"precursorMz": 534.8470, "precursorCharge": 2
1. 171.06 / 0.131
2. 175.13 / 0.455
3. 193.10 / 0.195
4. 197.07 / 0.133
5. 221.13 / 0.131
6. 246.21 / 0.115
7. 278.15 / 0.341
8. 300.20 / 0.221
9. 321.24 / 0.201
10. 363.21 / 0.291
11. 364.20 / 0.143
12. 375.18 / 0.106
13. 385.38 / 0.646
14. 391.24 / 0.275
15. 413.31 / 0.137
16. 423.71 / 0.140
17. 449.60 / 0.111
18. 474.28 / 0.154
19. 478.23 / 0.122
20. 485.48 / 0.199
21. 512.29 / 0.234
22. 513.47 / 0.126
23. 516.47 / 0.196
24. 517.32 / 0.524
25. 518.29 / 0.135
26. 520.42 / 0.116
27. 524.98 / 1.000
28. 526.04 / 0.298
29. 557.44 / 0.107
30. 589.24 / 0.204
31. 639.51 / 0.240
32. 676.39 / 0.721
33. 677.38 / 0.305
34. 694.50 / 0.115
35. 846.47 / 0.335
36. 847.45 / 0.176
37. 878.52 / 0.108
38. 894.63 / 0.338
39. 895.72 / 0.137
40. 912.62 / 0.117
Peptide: VAELVILRR, secure
Monoisotopic mass: 1067.6815 Da | Error: -1.9 ppm | Protein: Uncharacterized protein (Tb05.45E22.420, Q57Z37) | Taxon: Trypanosoma brucei | Measured neutral mass: 1067.679 Da | Order not shown by the fragments: I6-R8
Fragment matches: b2 = 171.06; y1 = 175.13; b3 = 300.20; y6 2+ = 385.38; b4 = 413.31; y8 2+ = 485.48; b5 = 512.29; y4 = 557.44; y5-NH3 = 639.51; b8 = 894.63; b8 M+1 = 895.72

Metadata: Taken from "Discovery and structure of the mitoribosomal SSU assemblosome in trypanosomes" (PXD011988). The analysed material came from Trypanosoma brucei brucei TREU927. Experimental condition: strain: TREU927; material: affinity-purified mitoribosomal small subunit assembly intermediate. The peptides come from proteins digested with trypsin. Acquired on LTQ Orbitrap Elite. Fragments were measured at unit resolution, so match them within 0.5 m/z.